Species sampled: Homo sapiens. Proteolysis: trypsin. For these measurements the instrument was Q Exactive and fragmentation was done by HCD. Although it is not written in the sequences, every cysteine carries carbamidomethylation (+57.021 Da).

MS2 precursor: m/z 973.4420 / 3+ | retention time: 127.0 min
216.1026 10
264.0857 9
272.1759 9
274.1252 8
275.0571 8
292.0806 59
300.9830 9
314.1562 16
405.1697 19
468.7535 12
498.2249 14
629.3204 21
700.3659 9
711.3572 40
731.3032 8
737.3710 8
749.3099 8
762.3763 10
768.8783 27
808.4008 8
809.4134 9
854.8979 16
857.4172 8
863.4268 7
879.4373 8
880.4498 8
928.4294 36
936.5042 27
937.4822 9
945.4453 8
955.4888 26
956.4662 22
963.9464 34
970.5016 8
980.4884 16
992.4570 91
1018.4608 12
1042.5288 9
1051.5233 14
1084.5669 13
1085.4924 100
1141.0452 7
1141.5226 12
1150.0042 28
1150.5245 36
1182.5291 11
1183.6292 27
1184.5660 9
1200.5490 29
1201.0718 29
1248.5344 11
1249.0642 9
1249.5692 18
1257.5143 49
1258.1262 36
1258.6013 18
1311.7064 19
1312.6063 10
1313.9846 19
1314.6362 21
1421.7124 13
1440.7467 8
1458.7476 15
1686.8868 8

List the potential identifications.
MCINTEWGAFGDDGALEDIRTEFDR, 99%

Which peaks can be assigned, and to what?
ion	m/z
a2	264.0857
int(CI)	274.1252
b2	292.0806
b3	405.1697
y7^2+	468.7535
y12^2+	711.3572
b6-H2O	731.3032
b6	749.3099
y13^2+	768.8783
y15^2+	854.8979
y16^2+	928.4294
y7	936.5042
y17^2+	963.9464
y18^2+	992.4570
y8	1051.5233
y19^2+	1085.4924
y20-NH3^2+	1141.5226
y20^2+	1150.0042
y21^2+	1200.5490
y22-H2O^2+	1248.5344
y22-NH3^2+	1249.0642
y22-NH3^2+ isotope	1249.5692
y12	1421.7124

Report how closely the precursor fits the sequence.
By calculation the m/z is 973.4288, which means an error of +13.5 ppm.

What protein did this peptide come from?
Hexokinase HKDC1 (HKDC1, Q2TB90), residues 255 to 279.

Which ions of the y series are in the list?
y7, y8, y12, y13, y15, y16, y17, y18, y19, y20 and y21.